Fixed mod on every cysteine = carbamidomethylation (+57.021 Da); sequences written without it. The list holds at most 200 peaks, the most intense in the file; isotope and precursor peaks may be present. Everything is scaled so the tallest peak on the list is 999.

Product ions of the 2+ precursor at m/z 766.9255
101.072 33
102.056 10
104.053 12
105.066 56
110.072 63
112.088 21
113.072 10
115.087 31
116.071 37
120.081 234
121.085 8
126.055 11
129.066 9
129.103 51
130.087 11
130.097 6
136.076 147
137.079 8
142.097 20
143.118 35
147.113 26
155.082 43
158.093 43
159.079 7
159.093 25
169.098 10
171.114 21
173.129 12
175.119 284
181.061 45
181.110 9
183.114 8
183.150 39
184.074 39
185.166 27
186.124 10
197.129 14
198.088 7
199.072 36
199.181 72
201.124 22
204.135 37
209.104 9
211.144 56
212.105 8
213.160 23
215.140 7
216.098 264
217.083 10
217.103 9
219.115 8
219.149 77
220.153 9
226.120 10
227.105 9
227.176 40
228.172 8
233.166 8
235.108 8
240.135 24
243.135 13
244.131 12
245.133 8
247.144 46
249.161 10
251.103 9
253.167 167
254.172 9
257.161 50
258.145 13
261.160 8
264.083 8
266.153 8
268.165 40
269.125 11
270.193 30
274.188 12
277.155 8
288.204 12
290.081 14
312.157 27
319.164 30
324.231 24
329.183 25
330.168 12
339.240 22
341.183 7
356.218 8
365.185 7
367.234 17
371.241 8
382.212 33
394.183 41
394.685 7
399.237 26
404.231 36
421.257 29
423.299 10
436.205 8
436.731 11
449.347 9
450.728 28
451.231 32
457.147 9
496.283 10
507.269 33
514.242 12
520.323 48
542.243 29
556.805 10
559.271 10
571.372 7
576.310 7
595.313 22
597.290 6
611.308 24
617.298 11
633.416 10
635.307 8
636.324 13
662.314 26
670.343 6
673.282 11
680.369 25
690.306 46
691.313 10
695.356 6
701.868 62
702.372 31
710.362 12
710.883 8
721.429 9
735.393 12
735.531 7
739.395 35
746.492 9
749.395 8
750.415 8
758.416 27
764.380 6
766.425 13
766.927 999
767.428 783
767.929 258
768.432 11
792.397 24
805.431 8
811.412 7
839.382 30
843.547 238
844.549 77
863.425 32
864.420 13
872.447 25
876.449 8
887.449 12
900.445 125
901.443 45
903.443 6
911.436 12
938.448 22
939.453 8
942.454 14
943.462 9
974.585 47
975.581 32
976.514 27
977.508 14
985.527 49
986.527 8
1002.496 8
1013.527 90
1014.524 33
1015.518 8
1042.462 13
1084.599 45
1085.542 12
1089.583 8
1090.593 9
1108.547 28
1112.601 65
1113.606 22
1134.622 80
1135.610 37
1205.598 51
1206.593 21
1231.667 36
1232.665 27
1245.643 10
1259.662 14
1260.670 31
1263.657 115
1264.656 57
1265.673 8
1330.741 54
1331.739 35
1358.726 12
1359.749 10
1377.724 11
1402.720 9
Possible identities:
1. LRECMPLIVFVR (confidence 99%)
PTMs: only the fixed ones | Elemental formula: C69H117N19O16S2 | Error: -0.2 ppm | Intensity explained: 68% | Bonds covered: 10 of 11 | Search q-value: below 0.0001 | Protein: 40S ribosomal protein S4 (NCU02181, Q7SE03) | Residues: 38-49 | Organism: Neurospora crassa | Observed mass: 1531.836 Da | Order not fixed by the main ion series: L1-R2
Peak identities: y(1) 175.119, y(2) 274.188, y(3) 421.257, y(4) 520.323, y(5) 633.416, y(6) 746.492, y(7) 843.547, y(8) 974.585, y(9) 1134.622, y(10) 1263.657, b(2) 270.193, b(3) 399.237, b(4) 559.271, b(5) 690.306, b(6)++ 394.183, b(7) 900.445, b(7)++ 450.728, b(8) 1013.527, b(8)++ 507.269, b(9) 1112.601, b(9)++ 556.805, b(10) 1259.662, b(11) 1358.726, y(1)-NH3 158.093, y(2)-NH3 257.161, y(3)-NH3 404.231, y(10)-H2O 1245.643, y(11)-NH3 1402.720, y(11)-NH3++ 701.868, b(2)-NH3 253.167, b(3)-NH3 382.212, b(4)-NH3 542.243, b(5)-NH3 673.282, a(3) 371.241, a(5) 662.314, a(7) 872.447, a(9) 1084.599, a(10) 1231.667, a(11) 1330.741, prec-NH3++ 758.416, prec++ 766.927, PL-CO internal 183.150, IV-CO internal 185.166, LI-CO internal 199.181, PL internal 211.144, IV internal 213.160, VF-CO internal 219.149, LI internal 227.176, VF internal 247.144, EC internal 290.081, PLI internal 324.231, PLIV internal 423.299, imm E 102.056, imm M 104.053, imm R-NH3 112.088, imm F 120.081, imm F M+1 121.085, VF-CO internal M+1 220.153, b(2)-NH3 M+1 254.172, b(6)++ M+1 394.685, b(7)++ M+1 451.231, b(5) M+1 691.313, y(11)-NH3++ M+1 702.372, prec++ M+1 767.428, prec++ M+2 767.929, prec++ M+3 768.432, y(7) M+1 844.549, b(7) M+1 901.443, y(8) M+1 975.581, b(8) M+1 1014.524, b(9) M+1 1113.606, a(10) M+1 1232.665, y(10) M+1 1264.656, a(11) M+1 1331.739

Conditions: The sample under study is from Neurospora crassa. The protease here was trypsin. Measurements were performed with Q Exactive as the instrument.